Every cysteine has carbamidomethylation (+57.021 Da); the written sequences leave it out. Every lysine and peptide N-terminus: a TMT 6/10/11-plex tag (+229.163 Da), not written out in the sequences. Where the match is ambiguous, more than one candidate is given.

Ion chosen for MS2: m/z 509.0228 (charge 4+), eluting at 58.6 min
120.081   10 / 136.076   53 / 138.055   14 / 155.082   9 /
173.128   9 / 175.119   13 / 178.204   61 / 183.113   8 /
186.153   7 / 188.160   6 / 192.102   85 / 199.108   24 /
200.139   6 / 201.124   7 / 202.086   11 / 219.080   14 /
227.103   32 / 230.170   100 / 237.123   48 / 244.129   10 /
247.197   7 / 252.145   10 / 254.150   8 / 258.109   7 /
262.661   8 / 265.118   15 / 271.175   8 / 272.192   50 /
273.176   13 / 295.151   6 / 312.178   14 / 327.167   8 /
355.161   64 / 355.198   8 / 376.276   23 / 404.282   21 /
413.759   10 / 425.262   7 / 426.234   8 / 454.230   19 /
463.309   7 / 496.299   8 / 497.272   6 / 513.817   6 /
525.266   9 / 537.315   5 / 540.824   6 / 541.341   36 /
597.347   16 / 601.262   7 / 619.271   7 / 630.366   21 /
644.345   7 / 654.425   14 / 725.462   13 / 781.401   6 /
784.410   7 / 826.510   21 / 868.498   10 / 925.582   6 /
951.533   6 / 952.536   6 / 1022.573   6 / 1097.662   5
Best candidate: YTPEQVAM(+15.99)ATVTALHR (highly likely, 90%)
Modified residues: oxidation on M8
Explained intensity: 23%
Cleavages seen: 6 of 15
Protein: Fructose-bisphosphate aldolase B (Aldob, Q91Y97)
Organism: Mus musculus
Observed mass: 2032.062 Da
Residues whose order the peaks leave open: Y1-M8, A9-V11
Annotation:
230.170	intact tag
136.076	immonium Y
597.347	y5+
312.178	y2+
175.119	y1+
868.498	y8+
496.299	y4+
425.262	y3+
295.151	y2-NH3+
1022.573	y10-CH4SO+
952.536	y9-CH4SO+ isotope
951.533	y9-CH4SO+

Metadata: Species sampled: Mus musculus. Sample details: run type: fraction series; material: liver; genotype: Hlcs floxed; time: 24 h fasted; tmt mix: eGFP-injected control and iCre-injected Hlcs liver knockout; fraction: 4. The enzyme used for digestion was trypsin. Spectra from Orbitrap Fusion Lumos, fragmentation method HCD.